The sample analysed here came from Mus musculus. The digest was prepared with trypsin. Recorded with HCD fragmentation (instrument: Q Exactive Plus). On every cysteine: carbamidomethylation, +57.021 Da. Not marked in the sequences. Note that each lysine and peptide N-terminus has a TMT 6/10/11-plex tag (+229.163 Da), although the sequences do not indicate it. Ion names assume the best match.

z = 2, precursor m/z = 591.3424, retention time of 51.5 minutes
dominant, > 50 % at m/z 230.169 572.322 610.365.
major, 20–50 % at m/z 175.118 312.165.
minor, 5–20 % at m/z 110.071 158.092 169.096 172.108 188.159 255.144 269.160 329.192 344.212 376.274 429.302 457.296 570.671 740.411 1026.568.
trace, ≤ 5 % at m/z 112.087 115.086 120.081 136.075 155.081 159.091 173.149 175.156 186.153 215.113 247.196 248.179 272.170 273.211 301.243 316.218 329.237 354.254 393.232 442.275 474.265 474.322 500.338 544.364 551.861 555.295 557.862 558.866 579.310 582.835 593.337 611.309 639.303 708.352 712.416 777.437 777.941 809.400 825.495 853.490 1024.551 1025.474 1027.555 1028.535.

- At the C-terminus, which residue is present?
  Arginine (R)

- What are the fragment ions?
  112.087 -> imm. R-NH3, 155.081 -> PG internal, 158.092 -> y1-NH3, 169.096 -> PA internal, 175.118 -> y1, 215.113 -> y2-NH3, 230.169 -> tag ion, 312.165 -> y3-NH3, 316.218 -> a1, 329.192 -> y3, 344.212 -> b1, 429.302 -> a2, 442.275 -> y4, 457.296 -> b2, 555.295 -> b3-NH3, 572.322 -> b3, 582.835 -> p-NH3++, 593.337 -> y6-NH3, 610.365 -> y6, 712.416 -> a5, 740.411 -> b5, 825.495 -> a6, 853.490 -> b6

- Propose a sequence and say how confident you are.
  NLDPALPGR - firm, 99%

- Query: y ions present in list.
  y1, y3, y4 and y6.

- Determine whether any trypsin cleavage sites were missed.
  Count: 0.

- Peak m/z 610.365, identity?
  m/z 610.365: y6, the last 6 residues (PALPGR), charge 1+.